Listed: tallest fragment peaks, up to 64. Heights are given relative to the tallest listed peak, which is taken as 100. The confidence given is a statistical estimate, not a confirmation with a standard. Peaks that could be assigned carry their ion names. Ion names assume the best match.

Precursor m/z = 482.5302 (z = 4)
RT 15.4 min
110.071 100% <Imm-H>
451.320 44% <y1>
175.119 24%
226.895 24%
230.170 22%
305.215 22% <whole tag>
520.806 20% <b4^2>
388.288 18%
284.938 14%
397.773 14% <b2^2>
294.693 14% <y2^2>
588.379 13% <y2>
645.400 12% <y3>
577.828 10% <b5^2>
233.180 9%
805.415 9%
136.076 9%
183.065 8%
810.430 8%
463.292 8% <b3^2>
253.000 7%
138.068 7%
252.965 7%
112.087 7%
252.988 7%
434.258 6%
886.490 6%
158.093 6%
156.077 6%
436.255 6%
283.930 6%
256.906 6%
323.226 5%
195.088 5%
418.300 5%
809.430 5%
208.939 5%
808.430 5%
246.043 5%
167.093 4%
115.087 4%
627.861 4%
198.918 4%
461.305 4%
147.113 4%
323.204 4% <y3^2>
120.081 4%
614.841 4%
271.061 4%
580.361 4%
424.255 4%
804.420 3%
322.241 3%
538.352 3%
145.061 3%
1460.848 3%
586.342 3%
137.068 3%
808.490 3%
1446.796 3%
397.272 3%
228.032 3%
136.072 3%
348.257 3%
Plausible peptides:
#1 (+304.21)-K(+304.21)GMDNQGHK(+304.21) | 99%
Modified residues: a TMTpro tag on the N-terminus, a TMTpro tag on K1 and a TMTpro tag on K9 | Theoretical neutral mass: 1926.0927 Da | Mass error: -0.5 ppm | Intensity explained: 43% | Cleavages seen: 7 of 8 | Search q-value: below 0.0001 | Protein: Transcriptional regulator ATRX (ATRX, P46100) | Location: 858-866

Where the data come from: Source organism: Homo sapiens. Experimental condition: strain: LNCaP; material: nuclear lysate. The proteins had been digested by trypsin. MS/MS on Orbitrap Exploris 480, fragmentation by HCD.